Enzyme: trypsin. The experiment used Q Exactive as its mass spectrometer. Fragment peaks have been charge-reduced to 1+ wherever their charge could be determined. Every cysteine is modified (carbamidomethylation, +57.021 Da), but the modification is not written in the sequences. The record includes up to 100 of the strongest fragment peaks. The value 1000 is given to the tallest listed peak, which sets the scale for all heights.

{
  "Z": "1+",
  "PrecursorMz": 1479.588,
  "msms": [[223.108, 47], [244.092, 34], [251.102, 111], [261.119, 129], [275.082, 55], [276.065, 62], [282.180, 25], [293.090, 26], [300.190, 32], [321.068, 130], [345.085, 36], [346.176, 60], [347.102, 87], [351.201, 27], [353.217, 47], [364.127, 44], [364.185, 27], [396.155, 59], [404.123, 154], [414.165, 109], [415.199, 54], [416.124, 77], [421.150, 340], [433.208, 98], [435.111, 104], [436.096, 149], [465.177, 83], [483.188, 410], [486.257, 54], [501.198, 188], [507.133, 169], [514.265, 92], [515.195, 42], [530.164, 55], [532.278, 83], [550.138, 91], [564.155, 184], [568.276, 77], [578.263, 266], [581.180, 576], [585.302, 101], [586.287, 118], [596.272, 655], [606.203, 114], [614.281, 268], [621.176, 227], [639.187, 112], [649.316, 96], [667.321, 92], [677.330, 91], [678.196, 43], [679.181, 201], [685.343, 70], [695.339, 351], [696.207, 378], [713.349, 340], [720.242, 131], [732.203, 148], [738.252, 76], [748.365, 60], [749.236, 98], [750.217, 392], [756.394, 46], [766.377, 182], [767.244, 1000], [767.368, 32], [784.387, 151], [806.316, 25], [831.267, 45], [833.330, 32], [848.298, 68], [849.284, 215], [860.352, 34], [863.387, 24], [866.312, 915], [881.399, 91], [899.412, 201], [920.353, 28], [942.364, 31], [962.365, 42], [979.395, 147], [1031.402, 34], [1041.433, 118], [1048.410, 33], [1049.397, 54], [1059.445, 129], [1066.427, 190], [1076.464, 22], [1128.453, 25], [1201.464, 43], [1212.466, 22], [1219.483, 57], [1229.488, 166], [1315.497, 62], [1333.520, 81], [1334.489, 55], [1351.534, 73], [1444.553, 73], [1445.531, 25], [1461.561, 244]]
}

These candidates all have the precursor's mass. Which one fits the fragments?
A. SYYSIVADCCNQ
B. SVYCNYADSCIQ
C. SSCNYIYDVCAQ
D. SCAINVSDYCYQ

Option A.

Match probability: 0.99
Interpreted peaks: 261.119 y2+ | 421.150 y3+ | 581.180 y4+ | 696.207 y5+ | 767.244 y6+ | 866.312 y7+ | 979.395 y8+ | 1066.427 y9+ | 1229.488 y10+ | 251.102 b2+ | 414.165 b3+ | 501.198 b4+ | 614.281 b5+ | 713.349 b6+ | 784.387 b7+ | 899.412 b8+ | 1059.445 b9+ | 1219.483 b10+ | 1333.520 b11+ | 749.236 y6-H2O+ | 750.217 y6-NH3+ | 848.298 y7-H2O+ | 849.284 y7-NH3+ | 962.365 y8-NH3+ | 1048.410 y9-H2O+ | 1049.397 y9-NH3+ | 1212.466 y10-NH3+ | 695.339 b6-H2O+ | 766.377 b7-H2O+ | 881.399 b8-H2O+ | 1041.433 b9-H2O+ | 1201.464 b10-H2O+ | 1315.497 b11-H2O+ | 223.108 a2+ | 586.287 a5+ | 756.394 a7+ | 275.082 internal CN | 276.065 internal DC | 282.180 internal SIV-H2O | 300.190 internal SIV | 321.068 internal CC | 346.176 internal YSI-H2O | 347.102 internal ADC | 364.185 internal YSI | 435.111 internal CCN | 436.096 internal DCC | 507.133 internal ADCC | 550.138 internal DCCN